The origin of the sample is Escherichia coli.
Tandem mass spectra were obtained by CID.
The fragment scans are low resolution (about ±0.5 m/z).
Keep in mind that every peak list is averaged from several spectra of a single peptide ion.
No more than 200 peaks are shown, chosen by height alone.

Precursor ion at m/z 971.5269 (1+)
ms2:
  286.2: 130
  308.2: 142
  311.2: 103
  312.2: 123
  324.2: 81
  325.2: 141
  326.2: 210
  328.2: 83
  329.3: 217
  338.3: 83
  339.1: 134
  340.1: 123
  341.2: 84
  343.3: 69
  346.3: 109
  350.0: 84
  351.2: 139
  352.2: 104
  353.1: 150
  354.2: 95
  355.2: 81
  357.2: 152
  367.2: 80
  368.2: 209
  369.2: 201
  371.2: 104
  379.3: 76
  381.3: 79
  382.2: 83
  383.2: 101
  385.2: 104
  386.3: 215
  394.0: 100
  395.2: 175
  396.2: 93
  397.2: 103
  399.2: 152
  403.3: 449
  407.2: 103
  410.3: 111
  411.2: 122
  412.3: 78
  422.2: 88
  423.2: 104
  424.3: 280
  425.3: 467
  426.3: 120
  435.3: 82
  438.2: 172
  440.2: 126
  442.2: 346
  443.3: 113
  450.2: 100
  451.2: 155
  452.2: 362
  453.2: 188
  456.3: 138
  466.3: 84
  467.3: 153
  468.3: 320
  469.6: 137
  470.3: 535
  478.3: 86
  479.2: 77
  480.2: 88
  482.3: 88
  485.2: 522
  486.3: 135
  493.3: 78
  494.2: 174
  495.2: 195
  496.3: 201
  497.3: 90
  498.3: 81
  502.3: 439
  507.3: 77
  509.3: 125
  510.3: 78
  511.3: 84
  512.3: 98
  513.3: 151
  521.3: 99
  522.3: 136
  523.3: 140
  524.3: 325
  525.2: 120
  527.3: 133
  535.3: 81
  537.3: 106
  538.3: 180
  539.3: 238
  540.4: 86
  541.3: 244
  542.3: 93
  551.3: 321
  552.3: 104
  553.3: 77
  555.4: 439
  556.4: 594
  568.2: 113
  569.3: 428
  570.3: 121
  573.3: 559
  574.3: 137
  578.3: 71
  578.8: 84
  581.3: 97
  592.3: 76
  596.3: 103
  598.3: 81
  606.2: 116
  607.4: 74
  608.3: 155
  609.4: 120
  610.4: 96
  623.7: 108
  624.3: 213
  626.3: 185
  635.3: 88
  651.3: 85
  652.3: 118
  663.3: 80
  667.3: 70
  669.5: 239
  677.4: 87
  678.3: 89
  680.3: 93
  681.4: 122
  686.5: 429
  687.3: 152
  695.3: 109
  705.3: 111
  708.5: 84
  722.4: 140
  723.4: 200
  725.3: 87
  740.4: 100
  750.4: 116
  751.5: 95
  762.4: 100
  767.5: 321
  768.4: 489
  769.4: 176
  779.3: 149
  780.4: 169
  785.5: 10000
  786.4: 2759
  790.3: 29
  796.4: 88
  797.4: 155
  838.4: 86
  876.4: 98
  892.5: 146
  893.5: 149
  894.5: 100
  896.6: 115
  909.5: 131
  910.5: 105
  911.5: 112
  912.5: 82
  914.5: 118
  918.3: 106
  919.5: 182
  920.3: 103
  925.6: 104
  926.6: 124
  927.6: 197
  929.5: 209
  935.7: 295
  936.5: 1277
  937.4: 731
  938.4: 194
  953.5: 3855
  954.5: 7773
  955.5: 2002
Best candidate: GEVLAVGNGR - near certain
Mods: none
Calculated monoisotopic mass: 970.5196 Da
Backbone bonds with an ion: 1 of 9
Protein match: Co-chaperonin GroES (groES, P0A6F9)
Position in protein: 38-47
Taxon: Escherichia coli
Peak assignments: 785.5 y8, 786.4 y8 isotope, 953.5 precursor-H2O, 954.5 precursor-NH3